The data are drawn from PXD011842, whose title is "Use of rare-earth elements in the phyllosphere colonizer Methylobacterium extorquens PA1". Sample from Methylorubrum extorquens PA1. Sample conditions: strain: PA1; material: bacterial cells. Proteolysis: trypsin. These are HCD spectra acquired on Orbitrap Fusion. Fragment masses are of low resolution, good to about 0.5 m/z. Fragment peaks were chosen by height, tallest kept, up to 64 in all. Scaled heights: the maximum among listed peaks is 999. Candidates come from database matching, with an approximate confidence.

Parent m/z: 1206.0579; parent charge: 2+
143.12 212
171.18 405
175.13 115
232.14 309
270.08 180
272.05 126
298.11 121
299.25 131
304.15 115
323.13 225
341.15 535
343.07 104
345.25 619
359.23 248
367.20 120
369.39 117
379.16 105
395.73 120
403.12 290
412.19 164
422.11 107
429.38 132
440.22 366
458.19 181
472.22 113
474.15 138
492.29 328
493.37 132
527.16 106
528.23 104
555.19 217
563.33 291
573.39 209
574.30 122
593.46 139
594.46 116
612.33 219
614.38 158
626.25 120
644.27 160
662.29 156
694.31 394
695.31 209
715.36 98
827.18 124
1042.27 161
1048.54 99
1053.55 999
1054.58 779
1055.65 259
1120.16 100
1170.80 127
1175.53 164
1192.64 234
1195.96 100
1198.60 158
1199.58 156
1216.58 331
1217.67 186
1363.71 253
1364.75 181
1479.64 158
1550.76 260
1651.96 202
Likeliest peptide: AVTSVDGMTADFYPFDMAFLGR
Est. probability: 0.99
Mods: none | Theoretical neutral mass: 2410.0974 Da | Precursor error: +1.6 ppm | Bonds covered: 15 of 21 | Protein's organism: Methylorubrum extorquens | Measured neutral mass: 2410.101 Da | Order not fixed by the main ion series: G7-D11, P14-D16
Ions assigned: a_2 = 143.12, b_2 = 171.18, y_1 = 175.13, y_2 = 232.14, b_3 = 272.05, b_4-18 = 341.15, y_3 = 345.25, b_4 = 359.23, b_5-18 = 440.22, b_5 = 458.19, y_4 = 492.29, y_4 M+1 = 493.37, y_5 = 563.33, b_6 = 573.39, b_7-18 = 612.33, y_6 = 694.31, y_6 M+1 = 695.31, b_11 = 1048.54, y_9 = 1053.55, y_9 M+1 = 1054.58, y_21^2 = 1170.80, y_10-18 = 1198.60, y_10 = 1216.58, y_10 M+1 = 1217.67, y_11 = 1363.71, y_11 M+1 = 1364.75